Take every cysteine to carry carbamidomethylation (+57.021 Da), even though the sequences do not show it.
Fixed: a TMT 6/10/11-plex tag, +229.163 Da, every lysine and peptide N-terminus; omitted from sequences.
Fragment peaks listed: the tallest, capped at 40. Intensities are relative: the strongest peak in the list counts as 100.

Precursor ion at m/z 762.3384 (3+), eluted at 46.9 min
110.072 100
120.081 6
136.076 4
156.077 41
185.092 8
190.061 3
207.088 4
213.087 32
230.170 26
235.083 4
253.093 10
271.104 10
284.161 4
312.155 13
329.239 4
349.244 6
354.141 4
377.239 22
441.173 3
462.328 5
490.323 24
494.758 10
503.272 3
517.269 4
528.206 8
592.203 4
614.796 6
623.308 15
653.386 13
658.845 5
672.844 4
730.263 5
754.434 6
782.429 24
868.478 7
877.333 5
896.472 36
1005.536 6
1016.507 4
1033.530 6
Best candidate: FIYENHPDVFSDSSM(+15.99)DH
Confidence: 99%
Also possible: n/a
Molecular formula: C98[13C]4H142N23[15N]O34S | Precursor error: -0.5 ppm | Intensity explained: 93% | Bond coverage: 11 of 16 | Source protein: Myozenin-1 (Myoz1, Q9JK37) | Protein's organism: Mus musculus | Measured neutral mass: 2283.993 Da | Residues the ladder does not order: P7-D8, F10-D12, S13-M15
Assigned peaks: 110.07: imm H, 120.08: imm F, 136.08: imm Y, 156.08: y1, 185.09: int(PD-CO), 213.09: int(PD), 230.17: intact tag, 253.09: y2-H2O, 271.10: y2, 312.16: int(PDV), 349.24: a1, 354.14: y3-CH4SO, 377.24: b1, 441.17: y4-CH4SO, 462.33: a2, 490.32: b2, 517.27: b6 2+, 528.21: y5-CH4SO, 592.20: y5, 614.80: b8-NH3 2+, 623.31: b8 2+, 653.39: b3, 672.84: b9 2+, 730.26: y7-CH4SO, 754.43: a4, 782.43: b4, 868.48: a5, 877.33: y8-CH4SO, 896.47: b5, 1005.54: a6, 1016.51: b6-NH3, 1033.53: b6

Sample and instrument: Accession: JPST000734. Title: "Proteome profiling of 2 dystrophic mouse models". Sample organism: Mus musculus. Proteome profiling of tibialis anterior muscle from wild-type C57BL/6 mice and two dystrophin-deficient Duchenne muscular dystrophy models (mdx and mdx52) at three ages, with three mice per group. Each age was analysed as one TMT10 set containing all three genotypes, then fractionated by peptide isoelectric focusing. Digestion of the proteins employed trypsin. Data were collected with HCD fragmentation on Q Exactive.